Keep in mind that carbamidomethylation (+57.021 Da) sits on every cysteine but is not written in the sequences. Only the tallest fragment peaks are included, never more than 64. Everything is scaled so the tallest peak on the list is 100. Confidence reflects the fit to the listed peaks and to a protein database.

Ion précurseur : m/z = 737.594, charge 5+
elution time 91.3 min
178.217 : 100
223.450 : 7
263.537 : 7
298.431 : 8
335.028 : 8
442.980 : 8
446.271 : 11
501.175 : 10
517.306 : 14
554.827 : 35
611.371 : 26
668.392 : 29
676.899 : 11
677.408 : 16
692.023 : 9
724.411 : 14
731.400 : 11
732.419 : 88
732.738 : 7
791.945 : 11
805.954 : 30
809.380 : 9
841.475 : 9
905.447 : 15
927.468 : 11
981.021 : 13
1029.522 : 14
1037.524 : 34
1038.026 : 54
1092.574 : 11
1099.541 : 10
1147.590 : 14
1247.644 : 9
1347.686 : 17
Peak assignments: y(4) = 446.271 | y(5) +A = 517.306 | y(8) +DCL = 905.447 | y(9) +K[+114.0429] = 1147.590 | y(17)²⁺ = 1037.524 | y(17)³⁺ = 692.023 | b(10)²⁺ = 554.827 | b(11)²⁺ +L = 611.371 | b(12)²⁺ +N = 668.392 | b(13)²⁺ +Q = 732.419 | b(14)²⁺ +F = 805.954 | b(6)-H2O = 724.411 | internal-PCEN = 501.175 | y(17)²⁺+i = 1038.026
Proposed peptide: KLSQERPGVLLNQFPCENLLTVK[+114.0429]DCLASIAR (90%)
Modified residues: a diglycine remnant of ubiquitin on K23 | Molecular formula: C159H267N47O49S2 | Monoisotopic mass: 3682.9287 Da | Matched intensity: 56% | Bonds covered: 9 of 30 | Source protein: Tubulin--tyrosine ligase-like protein 12 (TTLL12, Q14166) | Position in protein: 346-376 | Measured neutral mass: 3682.934 Da

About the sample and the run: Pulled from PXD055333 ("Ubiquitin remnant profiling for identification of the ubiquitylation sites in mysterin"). Sample from Homo sapiens. Experimental condition: strain: HEK293T; material: cells; genotype: mysterin RING finger mutant (H4014N) overexpression; extract: K-ε-GG ubiquitin remnant peptide enrichment. The peptides come from proteins digested with trypsin. Fragmentation by HCD; spectra measured on Orbitrap Fusion Lumos.